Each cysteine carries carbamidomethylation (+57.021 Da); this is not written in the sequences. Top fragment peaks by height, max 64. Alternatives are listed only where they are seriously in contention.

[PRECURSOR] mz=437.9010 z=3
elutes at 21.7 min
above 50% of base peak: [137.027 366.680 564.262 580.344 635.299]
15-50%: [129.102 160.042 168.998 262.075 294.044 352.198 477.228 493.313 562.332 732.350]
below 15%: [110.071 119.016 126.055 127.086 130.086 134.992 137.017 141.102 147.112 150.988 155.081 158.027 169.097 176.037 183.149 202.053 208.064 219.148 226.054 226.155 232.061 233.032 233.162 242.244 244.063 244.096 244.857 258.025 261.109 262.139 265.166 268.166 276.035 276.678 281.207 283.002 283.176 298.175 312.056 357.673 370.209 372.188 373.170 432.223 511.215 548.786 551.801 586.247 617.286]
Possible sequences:
  GPKPLSPASSQDK 99%
Modified residues: none
Formula: C56H94N16O20
Theoretical neutral mass: 1310.6830 Da
Mass error: -1.4 ppm
Cleavages seen: 9 of 12
Source protein: Signal-transducing adaptor protein 2 (STAP2, Q9UGK3)
Location: 284-296
Observed mass: 1310.681 Da
Peak annotations: y1 147.112; y2 262.139; y4 477.228; y5 564.262; y6 635.299; y7 732.350; y7 2+ 366.680; b2 155.081; b3 283.176; b5 493.313; b6 580.344; y1-H2O 129.102; y1-NH3 130.086; y3-H2O 372.188; y3-NH3 373.170; y6-H2O 617.286; y7-H2O 2+ 357.673; b3-H2O 265.166; b6-H2O 562.332; a2 127.086; precursor-NH3 3+ 432.223; int(PA-CO) 141.102; int(PA) 169.097; int(PK) 226.155; int(PLS) 298.175; int(PASSQD) 586.247

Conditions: Sample organism: Homo sapiens. Fragmented using HCD.